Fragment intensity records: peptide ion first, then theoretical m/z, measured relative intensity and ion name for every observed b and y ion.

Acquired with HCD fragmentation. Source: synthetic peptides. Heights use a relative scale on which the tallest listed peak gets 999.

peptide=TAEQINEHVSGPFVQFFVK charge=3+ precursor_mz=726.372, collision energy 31
147.113 (210) = y1
173.092 (999) = b2
197.128 (40) = y3^2+
246.181 (190) = y2
302.135 (180) = b3
393.250 (200) = y3
430.193 (120) = b4
462.215 (30) = b8^2+
506.287 (110) = y8^2+
534.797 (10) = y9^2+
540.318 (240) = y4
543.277 (40) = b5
555.265 (20) = b10^2+
657.320 (30) = b6
668.377 (250) = y5
696.377 (170) = y12^2+
705.836 (30) = b13^2+
755.370 (10) = b14^2+
760.898 (30) = y13^2+
767.445 (160) = y6
786.363 (20) = b7
817.920 (170) = y14^2+
874.462 (220) = y15^2+
914.513 (90) = y7
923.422 (40) = b8
938.491 (120) = y16^2+
1003.013 (270) = y17^2+
1011.566 (160) = y8
1022.490 (20) = b9
1038.531 (70) = y18^2+
1068.588 (240) = y9
1109.522 (40) = b10
1155.620 (619) = y10
1166.544 (30) = b11
1254.688 (180) = y11
1391.747 (80) = y12
1520.790 (20) = y13
1634.833 (20) = y14

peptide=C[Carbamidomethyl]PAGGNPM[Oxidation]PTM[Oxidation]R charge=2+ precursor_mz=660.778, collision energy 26
175.119 (30) = y1
258.091 (170) = b2
322.154 (20) = y2
329.128 (649) = b3
382.675 (150) = y6^2+
386.149 (160) = b4
439.697 (30) = y7^2+
443.171 (140) = b5
520.255 (450) = y4
532.237 (120) = y10^2+
557.214 (450) = b6
580.763 (470) = y11^2+
667.290 (30) = y5
764.343 (999) = y6
801.302 (180) = b8
878.386 (150) = y7
935.407 (200) = y8
992.429 (470) = y9
1063.466 (230) = y10
1160.519 (20) = y11

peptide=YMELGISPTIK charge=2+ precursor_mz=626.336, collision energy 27
147.113 (50) = y1
260.197 (30) = y2
295.111 (529) = b2
361.245 (10) = y3
414.763 (10) = y8^2+
424.154 (519) = b3
458.297 (210) = y4
537.238 (80) = b4
544.805 (20) = y10^2+
545.329 (420) = y5
594.259 (40) = b5
658.413 (150) = y6
707.343 (20) = b6
715.435 (999) = y7
828.519 (549) = y8
957.562 (879) = y9
992.476 (20) = b9
1088.602 (100) = y10

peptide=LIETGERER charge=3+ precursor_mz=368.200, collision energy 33
175.119 (240) = y1
227.175 (50) = b2
230.635 (120) = y3^2+
295.156 (10) = y4^2+
304.162 (90) = y2
323.667 (70) = y5^2+
374.191 (539) = y6^2+
438.712 (999) = y7^2+
460.263 (20) = y3
495.254 (679) = y8^2+
646.327 (30) = y5
747.374 (50) = y6
876.417 (20) = y7

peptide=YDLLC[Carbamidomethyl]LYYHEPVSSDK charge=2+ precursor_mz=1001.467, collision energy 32
147.113 (120) = y1
262.140 (130) = y2
279.098 (500) = b2
349.172 (160) = y3
392.182 (679) = b3
436.204 (410) = y4
449.717 (20) = y8^2+
505.266 (150) = b4
535.272 (40) = y5
612.780 (40) = y10^2+
632.325 (999) = y6
665.296 (130) = b5
669.322 (40) = y11^2+
749.338 (220) = y12^2+
761.368 (240) = y7
778.380 (60) = b6
805.880 (150) = y13^2+
827.385 (10) = b13^2+
862.422 (150) = y14^2+
898.427 (400) = y8
919.935 (40) = y15^2+
941.444 (60) = b7
1061.490 (410) = y9
1104.507 (30) = b8
1224.553 (450) = y10
1241.566 (80) = b9
1337.637 (260) = y11
1370.609 (180) = b10
1467.661 (20) = b11
1497.668 (340) = y12
1566.730 (60) = b12
1610.752 (70) = y13
1723.836 (20) = y14
1855.821 (20) = b15

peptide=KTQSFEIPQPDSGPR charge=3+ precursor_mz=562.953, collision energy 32
314.656 (150) = y6^2+
329.193 (20) = y3
358.208 (10) = b3
361.179 (10) = b6^2+
416.225 (290) = y4
427.212 (210) = y8^2+
445.241 (20) = b4
466.248 (10) = b8^2+
531.252 (70) = y5
592.309 (40) = b5
628.305 (999) = y6
721.352 (270) = b6
756.363 (60) = y7
834.436 (400) = b7
853.416 (270) = y8
1059.547 (20) = b9

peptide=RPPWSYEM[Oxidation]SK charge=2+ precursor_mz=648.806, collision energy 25
147.113 (529) = y1
234.145 (729) = y2
254.161 (290) = b2
381.180 (669) = y3
458.719 (80) = b7^2+
510.223 (100) = y4
532.237 (350) = b8^2+
537.293 (80) = b4
570.755 (190) = y9^2+
575.753 (310) = b9^2+
624.325 (90) = b5
787.389 (320) = b6
916.431 (999) = b7
1043.450 (130) = y8
1063.467 (729) = b8
1140.503 (529) = y9
1150.499 (589) = b9

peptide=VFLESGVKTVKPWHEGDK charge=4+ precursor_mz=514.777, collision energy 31
147.113 (320) = y1
247.144 (190) = b2
319.161 (50) = y3
434.701 (300) = y7^2+
448.204 (60) = y4
494.268 (50) = y13^3+
498.749 (80) = y8^2+
523.279 (230) = y14^3+
566.293 (240) = y15^3+
585.263 (110) = y5
598.807 (50) = y10^2+
603.988 (999) = y16^3+
633.324 (120) = b6
637.332 (50) = b17^3+
653.011 (460) = y17^3+
662.854 (130) = y11^2+
740.899 (150) = y13^2+
771.342 (30) = y6
784.415 (749) = y14^2+
848.936 (649) = y15^2+
868.395 (340) = y7
905.478 (90) = y16^2+
961.535 (40) = b9
996.490 (60) = y8
1095.558 (30) = y9

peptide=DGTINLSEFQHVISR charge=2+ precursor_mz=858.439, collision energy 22
175.119 (110) = y1
262.151 (260) = y2
274.103 (190) = b3
375.235 (350) = y3
387.187 (70) = b4
474.303 (190) = y4
501.230 (120) = b5
608.328 (60) = y10^2+
611.362 (260) = y5
614.314 (290) = b6
665.349 (549) = y11^2+
701.346 (120) = b7
721.891 (270) = y12^2+
739.421 (170) = y6
772.415 (140) = y13^2+
800.926 (899) = y14^2+
830.389 (120) = b8
886.489 (300) = y7
1015.532 (360) = y8
1102.564 (999) = y9
1105.516 (70) = b10
1215.648 (300) = y10
1242.575 (130) = b11
1329.691 (539) = y11
1341.643 (280) = b12
1442.775 (70) = y12
1454.727 (210) = b13

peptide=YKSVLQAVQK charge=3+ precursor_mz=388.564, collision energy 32
147.113 (480) = y1
275.171 (679) = y2
292.166 (453) = b2
374.240 (519) = y3
379.198 (213) = b3
445.277 (999) = y4
478.266 (480) = b4
573.336 (333) = y5
591.350 (160) = b5
686.420 (53) = y6
790.446 (40) = b7

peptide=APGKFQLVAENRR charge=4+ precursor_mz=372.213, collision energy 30
169.097 (60) = b2
175.119 (110) = y1
223.135 (200) = y3^2+
226.119 (40) = b3
315.174 (30) = b6^2+
323.175 (200) = y5^2+
372.709 (450) = y6^2+
420.911 (40) = y10^3+
421.250 (60) = b8^2+
429.251 (360) = y7^2+
439.918 (210) = y11^3+
445.263 (30) = y3
472.269 (140) = y12^3+
493.281 (260) = y8^2+
566.815 (999) = y9^2+
630.862 (110) = y10^2+
645.343 (40) = y5
659.373 (470) = y11^2+

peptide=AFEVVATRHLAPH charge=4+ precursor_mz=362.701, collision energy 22
156.077 (180) = y1
219.113 (260) = b2
253.130 (519) = y2
301.503 (100) = y8^3+
324.167 (80) = y3
334.526 (240) = y9^3+
348.155 (120) = b3
365.709 (20) = y6^2+
367.549 (200) = y10^3+
399.224 (40) = b11^3+
410.563 (260) = y11^3+
416.233 (240) = y7^2+
437.251 (40) = y4
447.224 (40) = b4
451.751 (979) = y8^2+
459.586 (440) = y12^3+
501.286 (999) = y9^2+
550.820 (559) = y10^2+
562.814 (40) = b10^2+
615.341 (180) = y11^2+
902.495 (20) = y8

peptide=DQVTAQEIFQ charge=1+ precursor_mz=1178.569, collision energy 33
147.076 (160) = y1
244.093 (999) = b2
294.145 (330) = y2
343.161 (490) = b3
407.229 (40) = y3
444.209 (330) = b4
515.246 (160) = b5
536.271 (20) = y4
643.305 (120) = b6
664.330 (20) = y5
772.347 (320) = b7
885.431 (40) = b8